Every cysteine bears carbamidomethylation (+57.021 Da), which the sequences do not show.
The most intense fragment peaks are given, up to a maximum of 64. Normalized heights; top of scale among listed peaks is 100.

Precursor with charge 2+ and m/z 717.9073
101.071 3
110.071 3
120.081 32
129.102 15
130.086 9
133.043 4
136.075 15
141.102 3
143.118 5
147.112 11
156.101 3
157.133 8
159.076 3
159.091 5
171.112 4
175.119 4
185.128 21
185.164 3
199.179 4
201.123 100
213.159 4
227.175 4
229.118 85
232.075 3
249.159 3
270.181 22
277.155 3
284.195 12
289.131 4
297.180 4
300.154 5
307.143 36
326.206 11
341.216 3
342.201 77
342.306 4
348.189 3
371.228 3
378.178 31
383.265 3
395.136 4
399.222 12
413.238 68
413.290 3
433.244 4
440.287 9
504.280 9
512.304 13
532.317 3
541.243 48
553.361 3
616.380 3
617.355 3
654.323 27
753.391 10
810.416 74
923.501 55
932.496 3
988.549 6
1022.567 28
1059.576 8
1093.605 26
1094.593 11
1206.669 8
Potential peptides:
1) DILAVIGVLYACK - 99%
Formula: C66H111N15O18S
Bonds covered: 11 of 12
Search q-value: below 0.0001
Protein match: Hydroxysteroid dehydrogenase-like protein 1,Very-long-chain 3-oxoacyl-CoA reductase,Very-long-chain 3-oxoacyl-CoA reductase-B,Inactive hydroxysteroid dehydrogenase-like protein 1 (MEDL_39692, A0A8S3T7W0)
Position in protein: 23-35
Protein's organism: Mytilus edulis
Neutral mass: 1433.800 Da
Order not shown by the fragments: D1-I2
Peak annotations:
101.071 3 ?
110.071 3 ?
120.081 32 ?
129.102 15 y1-H2O
130.086 9 y1-NH3
133.043 4 imm(C(cam))
136.075 15 imm(Y)
141.102 3 ?
143.118 5 internal-AV-CO
147.112 11 y1
156.101 3 ?
157.133 8 internal-LA-CO
159.076 3 ?
159.091 5 ?
171.112 4 internal-AV
175.119 4 ?
185.128 21 internal-LA
185.164 3 internal-VI-CO
199.179 4 internal-IL-CO
201.123 100 a2
213.159 4 internal-VI
227.175 4 internal-IL
229.118 85 b2
232.075 3 internal-AC
249.159 3 internal-LY-CO
270.181 22 internal-VIG
277.155 3 internal-LY
284.195 12 internal-LAV
289.131 4 y2-H2O
297.180 4 ?
300.154 5 ?
307.143 36 y2
326.206 11 ?
341.216 3 internal-AVIG
342.201 77 b3
342.306 4 ?
348.189 3 internal-LYA
371.228 3 ?
378.178 31 y3
383.265 3 internal-IGVL
395.136 4 internal-YAC
399.222 12 ?
413.238 68 b4
413.290 3 ?
433.244 4 internal-GVLY
440.287 9 ?
504.280 9 ?
512.304 13 b5
532.317 3 ?
541.243 48 y4
553.361 3 ?
616.380 3 ?
617.355 3 ?
654.323 27 y5
753.391 10 y6
810.416 74 y7
923.501 55 y8
932.496 3 ?
988.549 6 ?
1022.567 28 y9
1059.576 8 ?
1093.605 26 y10
1094.593 11 ?
1206.669 8 ?

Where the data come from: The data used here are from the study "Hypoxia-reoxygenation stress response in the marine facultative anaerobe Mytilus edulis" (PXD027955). Taxonomy: Mytilus edulis. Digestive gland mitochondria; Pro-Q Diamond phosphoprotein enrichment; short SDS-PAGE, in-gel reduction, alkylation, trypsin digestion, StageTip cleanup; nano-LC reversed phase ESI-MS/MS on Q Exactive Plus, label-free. Sample conditions: material: digestive gland mitochondria; extract: phosphoprotein enrichment; treatment: hypoxia-reoxygenation (10 min anoxia, 15 min reoxygenation). Protease for the digest: trypsin.